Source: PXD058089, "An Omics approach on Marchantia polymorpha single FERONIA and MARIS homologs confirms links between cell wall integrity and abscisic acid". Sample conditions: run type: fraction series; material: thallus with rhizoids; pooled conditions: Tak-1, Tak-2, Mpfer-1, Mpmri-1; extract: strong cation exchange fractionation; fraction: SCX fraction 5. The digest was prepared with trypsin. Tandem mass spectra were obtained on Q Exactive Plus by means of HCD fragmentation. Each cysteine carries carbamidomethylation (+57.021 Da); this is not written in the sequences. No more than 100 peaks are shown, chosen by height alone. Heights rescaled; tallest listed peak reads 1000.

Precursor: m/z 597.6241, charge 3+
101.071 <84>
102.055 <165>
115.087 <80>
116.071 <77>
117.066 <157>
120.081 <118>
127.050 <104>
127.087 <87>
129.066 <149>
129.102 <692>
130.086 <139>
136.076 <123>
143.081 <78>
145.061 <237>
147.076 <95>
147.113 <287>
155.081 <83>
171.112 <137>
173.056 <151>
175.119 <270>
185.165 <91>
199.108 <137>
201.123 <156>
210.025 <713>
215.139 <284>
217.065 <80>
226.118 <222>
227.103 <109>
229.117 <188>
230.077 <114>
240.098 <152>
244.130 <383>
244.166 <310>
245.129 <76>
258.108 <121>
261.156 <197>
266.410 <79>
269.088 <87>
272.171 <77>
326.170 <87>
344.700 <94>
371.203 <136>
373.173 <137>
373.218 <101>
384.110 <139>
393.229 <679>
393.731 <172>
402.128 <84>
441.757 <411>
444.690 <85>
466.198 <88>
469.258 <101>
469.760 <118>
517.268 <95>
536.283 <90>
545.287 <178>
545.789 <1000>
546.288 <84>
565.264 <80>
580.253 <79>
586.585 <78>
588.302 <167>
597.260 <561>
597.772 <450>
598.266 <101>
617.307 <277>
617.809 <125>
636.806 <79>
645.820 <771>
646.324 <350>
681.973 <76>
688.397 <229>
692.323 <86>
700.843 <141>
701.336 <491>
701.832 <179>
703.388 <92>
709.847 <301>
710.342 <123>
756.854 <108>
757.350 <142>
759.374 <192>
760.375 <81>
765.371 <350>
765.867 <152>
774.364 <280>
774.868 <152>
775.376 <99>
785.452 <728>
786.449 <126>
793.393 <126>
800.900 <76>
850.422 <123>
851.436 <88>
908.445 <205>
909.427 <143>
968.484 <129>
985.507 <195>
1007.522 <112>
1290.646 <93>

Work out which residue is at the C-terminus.
That is lysine (K).

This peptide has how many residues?
Peptide length = 16 residues.

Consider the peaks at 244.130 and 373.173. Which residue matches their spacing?
The observed gap, 129.043, agrees with the residue mass of glutamate (E), 129.043.

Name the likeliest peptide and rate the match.
- SGVEQGPQ[+0.9840]VDKEQFNK | strong

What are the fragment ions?
147.11 = y1 +K, 261.16 = y2 +N, 536.28 = y4 +QF, 908.45 = y7 +DKE, 1007.52 = y8 +V, 617.31 = y10++ +PQ[+0.9840], 1290.65 = y11 +G, 645.82 = y11++, 709.85 = y12++ +Q, 774.36 = y13++ +E, 145.06 = b2 +SG, 244.13 = b3 +V, 373.17 = b4 +E, 692.32 = b13++, 129.10 = y1-H2O, 130.09 = y1-NH3, 636.81 = y11-H2O++, 700.84 = y12-H2O++, 701.34 = y12-NH3++, 765.37 = y13-H2O++, 127.05 = b2-H2O, 226.12 = b3-H2O, 756.85 = b14-H2O++, 757.35 = b14-NH3++, 117.07 = a2, 326.17 = internal PQ[+0.9840]V, 101.07 = immonium Q, 102.06 = immonium E, 120.08 = immonium F, 617.81 = y10++ iso1, 646.32 = y11++ iso1, 701.83 = y12-NH3++ iso1, 765.87 = y13-H2O++ iso1, 774.87 = y13++ iso1, 775.38 = y13++ iso2

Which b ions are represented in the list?
b2, b3, b4 and b13.

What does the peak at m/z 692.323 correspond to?
Peak m/z 692.323 -> b13++: the first 13 residues (SGVEQGPQVDKEQ), charge 2+.

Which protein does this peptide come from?
Aldehyde dehydrogenase domain-containing protein (AXG93_3825s1230, A0A176W9A7), residues 390 to 405.